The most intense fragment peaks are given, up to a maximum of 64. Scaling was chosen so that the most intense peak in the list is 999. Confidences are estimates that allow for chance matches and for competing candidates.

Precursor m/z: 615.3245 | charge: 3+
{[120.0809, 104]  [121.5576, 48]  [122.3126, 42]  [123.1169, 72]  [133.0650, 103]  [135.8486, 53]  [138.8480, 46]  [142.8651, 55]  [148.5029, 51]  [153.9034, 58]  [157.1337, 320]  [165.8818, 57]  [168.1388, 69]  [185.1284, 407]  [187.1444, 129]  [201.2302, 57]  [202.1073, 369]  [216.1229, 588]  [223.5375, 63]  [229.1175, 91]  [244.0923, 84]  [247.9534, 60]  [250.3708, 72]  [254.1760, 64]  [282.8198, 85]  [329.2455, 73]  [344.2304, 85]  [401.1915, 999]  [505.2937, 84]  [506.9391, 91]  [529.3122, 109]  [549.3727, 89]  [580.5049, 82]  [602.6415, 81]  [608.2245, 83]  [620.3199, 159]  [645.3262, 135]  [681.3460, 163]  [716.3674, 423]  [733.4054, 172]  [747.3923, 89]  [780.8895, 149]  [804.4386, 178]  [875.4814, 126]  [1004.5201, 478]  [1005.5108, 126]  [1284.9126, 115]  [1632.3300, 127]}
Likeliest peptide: ALVEAAGDIEAAIDAMRK (0.99)
Mods: none
Elemental formula: C78H134N22O27S
Calculated monoisotopic mass: 1842.9509 Da
Error: +0.4 ppm
Share of listed intensity explained: 37%
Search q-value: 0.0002
Species: Candidatus Thiodictyon
Precursor neutral mass: 1842.952 Da
Fragment assignments:
505.2937 y4+
620.3199 y5+ +D
733.4054 y6+ +I
804.4386 y7+ +A
875.4814 y8+ +A
1004.5201 y9+ +E
645.3262 y12++ +GDI
716.3674 y14++ +AA
780.8895 y15++ +E
185.1284 b2+ +AL
157.1337 a2+
244.0923 internal AGD

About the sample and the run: This sample is of Candidatus Thiodictyon syntrophicum str. Cad16 origin. Proteins were subjected to digestion with trypsin. Fragmentation was carried out by HCD, with Q Exactive as the instrument.